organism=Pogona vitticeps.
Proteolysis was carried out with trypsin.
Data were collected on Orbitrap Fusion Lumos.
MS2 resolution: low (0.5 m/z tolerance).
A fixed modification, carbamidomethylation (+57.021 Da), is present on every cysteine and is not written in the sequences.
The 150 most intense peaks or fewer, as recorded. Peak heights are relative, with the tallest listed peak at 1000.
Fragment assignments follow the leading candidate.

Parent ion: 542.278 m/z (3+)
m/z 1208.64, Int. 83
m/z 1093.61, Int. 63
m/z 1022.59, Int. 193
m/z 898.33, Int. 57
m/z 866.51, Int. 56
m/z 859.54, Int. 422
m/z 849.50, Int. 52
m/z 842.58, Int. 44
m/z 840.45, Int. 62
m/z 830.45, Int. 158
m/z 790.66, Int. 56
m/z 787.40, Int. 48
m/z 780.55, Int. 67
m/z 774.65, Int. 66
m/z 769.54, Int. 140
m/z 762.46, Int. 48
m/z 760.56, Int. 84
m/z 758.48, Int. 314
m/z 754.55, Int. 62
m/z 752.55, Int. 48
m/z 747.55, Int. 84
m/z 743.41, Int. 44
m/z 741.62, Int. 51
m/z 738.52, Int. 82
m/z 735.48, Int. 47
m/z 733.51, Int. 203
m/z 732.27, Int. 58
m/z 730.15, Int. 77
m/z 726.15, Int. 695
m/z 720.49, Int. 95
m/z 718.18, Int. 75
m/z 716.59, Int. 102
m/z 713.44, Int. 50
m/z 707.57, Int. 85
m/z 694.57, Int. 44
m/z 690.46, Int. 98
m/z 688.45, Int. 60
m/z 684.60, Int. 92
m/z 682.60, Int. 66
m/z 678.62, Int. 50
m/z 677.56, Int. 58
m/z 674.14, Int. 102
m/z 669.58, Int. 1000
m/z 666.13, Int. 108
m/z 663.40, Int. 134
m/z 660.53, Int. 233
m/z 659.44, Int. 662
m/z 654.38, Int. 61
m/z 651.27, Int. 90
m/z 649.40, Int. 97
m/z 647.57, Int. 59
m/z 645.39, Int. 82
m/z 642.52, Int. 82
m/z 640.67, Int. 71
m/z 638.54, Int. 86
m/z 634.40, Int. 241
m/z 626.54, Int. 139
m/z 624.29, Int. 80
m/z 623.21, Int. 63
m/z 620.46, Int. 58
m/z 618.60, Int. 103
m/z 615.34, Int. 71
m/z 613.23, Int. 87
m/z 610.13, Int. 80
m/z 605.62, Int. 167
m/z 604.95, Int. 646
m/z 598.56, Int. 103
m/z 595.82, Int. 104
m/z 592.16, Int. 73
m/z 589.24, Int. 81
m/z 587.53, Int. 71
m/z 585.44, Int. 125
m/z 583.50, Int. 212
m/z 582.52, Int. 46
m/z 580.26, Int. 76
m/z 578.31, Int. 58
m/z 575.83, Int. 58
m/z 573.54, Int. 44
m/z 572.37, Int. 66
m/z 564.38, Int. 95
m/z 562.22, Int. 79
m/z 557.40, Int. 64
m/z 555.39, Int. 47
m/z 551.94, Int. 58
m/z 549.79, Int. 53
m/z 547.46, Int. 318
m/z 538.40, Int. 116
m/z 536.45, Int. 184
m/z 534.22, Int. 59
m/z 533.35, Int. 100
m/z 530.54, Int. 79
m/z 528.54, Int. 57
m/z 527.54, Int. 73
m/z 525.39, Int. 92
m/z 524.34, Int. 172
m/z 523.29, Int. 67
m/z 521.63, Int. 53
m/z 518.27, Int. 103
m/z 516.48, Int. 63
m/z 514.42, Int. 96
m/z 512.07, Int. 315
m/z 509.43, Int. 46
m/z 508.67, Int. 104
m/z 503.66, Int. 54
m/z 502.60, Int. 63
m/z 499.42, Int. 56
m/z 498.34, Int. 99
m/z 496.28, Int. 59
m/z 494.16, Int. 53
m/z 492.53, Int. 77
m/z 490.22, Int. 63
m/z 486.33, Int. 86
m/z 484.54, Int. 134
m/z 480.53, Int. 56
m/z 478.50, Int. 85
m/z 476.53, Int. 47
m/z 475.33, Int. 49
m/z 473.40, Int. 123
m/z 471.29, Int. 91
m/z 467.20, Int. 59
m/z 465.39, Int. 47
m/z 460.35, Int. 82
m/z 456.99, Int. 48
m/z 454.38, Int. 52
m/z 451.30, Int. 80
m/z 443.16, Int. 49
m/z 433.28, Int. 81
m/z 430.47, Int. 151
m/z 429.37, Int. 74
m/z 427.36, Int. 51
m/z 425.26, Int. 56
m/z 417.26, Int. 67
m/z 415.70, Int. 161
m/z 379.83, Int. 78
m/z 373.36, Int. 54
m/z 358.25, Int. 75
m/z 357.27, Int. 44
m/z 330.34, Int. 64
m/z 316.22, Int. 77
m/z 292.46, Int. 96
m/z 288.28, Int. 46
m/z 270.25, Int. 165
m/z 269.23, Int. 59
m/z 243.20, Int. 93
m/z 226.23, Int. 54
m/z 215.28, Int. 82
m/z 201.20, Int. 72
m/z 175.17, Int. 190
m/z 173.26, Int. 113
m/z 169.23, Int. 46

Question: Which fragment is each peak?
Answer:
175.17	y1
288.28	b3
417.26	b4
430.47	y8^2
473.40	y4
512.07	y9^2
536.45	parent-18^3
547.46	y10^2
604.95	y11^2
659.44	y6
660.53	y6+i
669.58	y12^2
726.15	y13^2 or b14^2
758.48	y7
769.54	y14^2
859.54	y8
1022.59	y9
1093.61	y10
1208.64	y11

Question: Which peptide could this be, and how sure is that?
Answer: SSLEDAYTVGEGLKR (confidence 0.99)

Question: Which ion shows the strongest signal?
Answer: The peak at m/z 669.58 is the ion y12^2, which here means the last 12 residues (EDAYTVGEGLKR), charge 2+.